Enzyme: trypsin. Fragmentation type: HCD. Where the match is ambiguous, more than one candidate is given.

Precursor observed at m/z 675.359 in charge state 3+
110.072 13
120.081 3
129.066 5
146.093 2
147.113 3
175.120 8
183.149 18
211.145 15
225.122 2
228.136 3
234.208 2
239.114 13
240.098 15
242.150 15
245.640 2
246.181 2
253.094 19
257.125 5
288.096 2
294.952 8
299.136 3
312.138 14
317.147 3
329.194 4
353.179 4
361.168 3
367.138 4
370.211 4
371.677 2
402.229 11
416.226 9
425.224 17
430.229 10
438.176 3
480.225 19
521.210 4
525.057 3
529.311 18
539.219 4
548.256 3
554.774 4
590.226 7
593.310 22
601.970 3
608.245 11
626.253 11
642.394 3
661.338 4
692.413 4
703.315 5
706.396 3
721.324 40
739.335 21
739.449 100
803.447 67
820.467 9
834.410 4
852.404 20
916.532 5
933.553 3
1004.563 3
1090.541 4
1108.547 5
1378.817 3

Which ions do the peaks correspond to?
immonium H at 110.072 | y1 at 175.120 | LP-CO internal at 183.149 | LP internal at 211.145 | LQ internal at 242.150 | b2 at 253.094 | QQ internal at 257.125 | y3-CH4SO at 329.194 | b7-H2O++ at 361.168 | b3 at 367.138 | LQQ internal at 370.211 | y7++ at 402.229 | y4-CH4SO at 416.226 | b4 at 438.176 | y4 at 480.225 | b5-H2O at 521.210 | y5-CH4SO at 529.311 | b5 at 539.219 | b10++ at 554.774 | y5 at 593.310 | b6-H2O at 608.245 | b6 at 626.253 | y6-CH4SO at 642.394 | y6 at 706.396 | b7-H2O at 721.324 | b7 at 739.335 | y7-CH4SO at 739.449 | y7 at 803.447 | y15-H2O++ at 820.467 | b8-H2O at 834.410 | y8 at 916.532 | b10-H2O at 1090.541 | b10 at 1108.547

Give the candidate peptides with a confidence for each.
* DHNATSILQQLPLLSAM(ox)R - 0.99

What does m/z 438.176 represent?
It is b4 at m/z 438.176: the first 4 residues (DHNA), charge 1+.

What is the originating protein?
BPI fold-containing family B member 1 (BPIFB1, Q8TDL5), residues 46 to 63.